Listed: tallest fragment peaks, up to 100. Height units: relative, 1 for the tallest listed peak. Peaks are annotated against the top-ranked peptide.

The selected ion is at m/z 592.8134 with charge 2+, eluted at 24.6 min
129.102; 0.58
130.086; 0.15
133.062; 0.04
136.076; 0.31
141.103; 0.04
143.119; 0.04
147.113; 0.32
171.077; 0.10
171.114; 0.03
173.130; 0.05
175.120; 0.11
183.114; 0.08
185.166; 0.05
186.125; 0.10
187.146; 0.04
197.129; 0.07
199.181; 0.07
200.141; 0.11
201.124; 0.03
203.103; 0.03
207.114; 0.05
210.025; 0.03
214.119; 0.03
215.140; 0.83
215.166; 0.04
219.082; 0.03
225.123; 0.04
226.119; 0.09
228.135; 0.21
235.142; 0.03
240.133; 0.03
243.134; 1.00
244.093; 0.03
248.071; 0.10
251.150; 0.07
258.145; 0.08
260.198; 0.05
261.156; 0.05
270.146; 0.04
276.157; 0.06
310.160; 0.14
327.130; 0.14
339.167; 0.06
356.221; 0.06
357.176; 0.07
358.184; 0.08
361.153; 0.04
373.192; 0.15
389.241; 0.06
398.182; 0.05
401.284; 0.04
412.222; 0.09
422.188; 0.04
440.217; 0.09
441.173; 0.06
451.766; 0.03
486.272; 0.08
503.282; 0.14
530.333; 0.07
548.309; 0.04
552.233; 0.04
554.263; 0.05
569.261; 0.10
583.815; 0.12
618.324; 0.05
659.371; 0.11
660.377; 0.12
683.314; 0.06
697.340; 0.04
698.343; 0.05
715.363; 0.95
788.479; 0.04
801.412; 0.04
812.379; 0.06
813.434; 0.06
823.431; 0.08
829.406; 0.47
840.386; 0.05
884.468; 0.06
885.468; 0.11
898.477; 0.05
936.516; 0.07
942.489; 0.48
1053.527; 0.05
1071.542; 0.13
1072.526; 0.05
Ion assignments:
243.134	b_2
715.363	y_6
215.140	a_2
129.102	y_1-H2O
942.489	y_8
829.406	y_7
147.113	y_1
228.135	IN internal
130.086	y_1-NH3
327.130	NPD internal
503.282	y_4
1071.542	y_9
583.815	precursor-H2O^2+
200.141	IN-CO internal
569.261	PDNIE internal
440.217	INPD internal
258.145	y_2-H2O
358.184	y_6^2+
357.176	EIN internal
441.173	NPDN internal
356.221	b_3
276.157	y_2
339.167	EIN-H2O internal
389.241	y_3
812.379	y_7-NH3
1053.527	y_9-H2O
698.343	y_6-NH3
225.123	b_2-H2O
697.340	y_6-H2O
Sequence: IEINPDNIEK, probability 99%
PTMs: none
Molecular formula: C51H85N13O19
Precursor mass error: +3.2 ppm
Explained intensity: 64%
Backbone bonds with an ion: 8 of 9

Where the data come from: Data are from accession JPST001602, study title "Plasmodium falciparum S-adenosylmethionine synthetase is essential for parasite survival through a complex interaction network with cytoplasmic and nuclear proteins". Recorded for this sample: organism: Plasmodium falciparum; strain: NF54; extract: streptavidin pull-down of biotinylated proteins; method: nanoLC-MS/MS Orbitrap Exploris 480 DDA positive mode. Digested with trypsin. Fragmentation type: HCD.